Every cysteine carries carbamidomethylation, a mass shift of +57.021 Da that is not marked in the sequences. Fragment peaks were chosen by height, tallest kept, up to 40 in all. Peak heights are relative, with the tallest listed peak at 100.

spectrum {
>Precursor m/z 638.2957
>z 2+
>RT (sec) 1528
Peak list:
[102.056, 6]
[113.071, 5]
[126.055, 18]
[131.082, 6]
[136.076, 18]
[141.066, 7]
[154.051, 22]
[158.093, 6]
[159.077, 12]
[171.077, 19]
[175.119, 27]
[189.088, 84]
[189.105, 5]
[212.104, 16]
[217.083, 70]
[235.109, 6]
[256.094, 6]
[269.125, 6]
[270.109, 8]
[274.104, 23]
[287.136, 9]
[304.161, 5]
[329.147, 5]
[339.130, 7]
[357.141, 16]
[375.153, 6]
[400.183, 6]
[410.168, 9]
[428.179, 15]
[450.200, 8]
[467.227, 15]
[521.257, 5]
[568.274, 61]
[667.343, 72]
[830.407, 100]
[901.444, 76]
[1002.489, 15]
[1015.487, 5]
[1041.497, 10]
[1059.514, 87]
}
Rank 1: SEGTAYVTYER
Assignment confidence: 99%
Mods: none
Chemical formula: C55H82N14O21
Calculated mass: 1274.5779 Da
Precursor mass error: -0.8 ppm
Cleavages seen: 9 of 10
Species: Gibberella zeae
Observed mass: 1274.577 Da
Peak annotations:
- Imm-E, 102.06
- int. GT-CO, 131.08
- Imm-Y, 136.08
- int. GT-H2O, 141.07
- y1-NH3, 158.09
- int. GT, 159.08
- y1, 175.12
- a2, 189.09
- b2, 217.08
- int. AY, 235.11
- b3-H2O, 256.09
- b3, 274.10
- y2-NH3, 287.14
- y2, 304.16
- b4-H2O, 357.14
- b4, 375.15
- b5-H2O, 428.18
- y3-NH3, 450.20
- y3, 467.23
- y9-H2O++, 521.26
- y4, 568.27
- y5, 667.34
- y6, 830.41
- y7, 901.44
- y8, 1002.49
- y9-H2O, 1041.50
- y9, 1059.51

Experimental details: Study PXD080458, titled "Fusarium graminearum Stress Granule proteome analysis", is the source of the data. Derived from Fusarium graminearum. Digestion: trypsin. Acquisition instrument: Q Exactive.